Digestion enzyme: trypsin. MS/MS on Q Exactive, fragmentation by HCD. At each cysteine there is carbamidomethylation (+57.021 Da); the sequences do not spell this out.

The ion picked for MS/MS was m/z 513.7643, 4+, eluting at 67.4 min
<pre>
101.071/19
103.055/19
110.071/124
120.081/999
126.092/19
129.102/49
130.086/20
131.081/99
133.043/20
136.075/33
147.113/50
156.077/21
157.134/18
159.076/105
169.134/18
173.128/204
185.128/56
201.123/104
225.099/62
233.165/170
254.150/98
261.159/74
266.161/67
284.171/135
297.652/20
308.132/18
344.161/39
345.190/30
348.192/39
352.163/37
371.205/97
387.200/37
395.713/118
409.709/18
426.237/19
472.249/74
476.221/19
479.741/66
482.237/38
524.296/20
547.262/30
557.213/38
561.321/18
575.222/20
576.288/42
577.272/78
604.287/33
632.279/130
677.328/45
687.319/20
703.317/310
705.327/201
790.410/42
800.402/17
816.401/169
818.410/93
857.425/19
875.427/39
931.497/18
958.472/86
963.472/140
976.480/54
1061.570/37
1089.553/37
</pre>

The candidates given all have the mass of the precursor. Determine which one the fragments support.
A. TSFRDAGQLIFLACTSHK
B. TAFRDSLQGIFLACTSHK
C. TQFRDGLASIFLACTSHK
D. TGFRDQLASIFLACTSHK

D, that is, TGFRDQLASIFLACTSHK. The matched b and y ions number 12 for A, 12 for B, 15 for C and 17 for D.

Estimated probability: 99%
Peak annotations: {"101.07": "imm Q", "110.07": "imm H", "120.08": "imm F", "129.10": "y(1)-H2O", "130.09": "y(1)-NH3", "131.08": "a(2)", "133.04": "imm C(cam)", "147.11": "y(1)", "157.13": "internal LA-CO", "159.08": "b(2)", "173.13": "internal SI-CO", "185.13": "internal LA", "201.12": "internal SI", "225.10": "internal SH", "233.17": "internal IF-CO", "261.16": "internal IF", "266.16": "y(2)-H2O", "284.17": "y(2)", "308.13": "y(5)-NH3 2+", "344.16": "b(6)-H2O 2+", "348.19": "internal SIF", "352.16": "y(6) 2+", "371.21": "y(3)", "409.71": "b(7) 2+", "472.25": "y(4)", "476.22": "internal GFRD", "479.74": "b(9)-H2O 2+", "482.24": "y(8) 2+", "547.26": "internal FRDQ", "577.27": "b(5)", "632.28": "y(5)", "687.32": "b(6)-H2O", "703.32": "y(6)", "705.33": "b(6)", "800.40": "b(7)-H2O", "816.40": "y(7)", "818.41": "b(7)", "958.47": "b(9)-H2O", "963.47": "y(8)", "976.48": "b(9)", "1061.57": "a(10)", "1089.55": "b(10)"}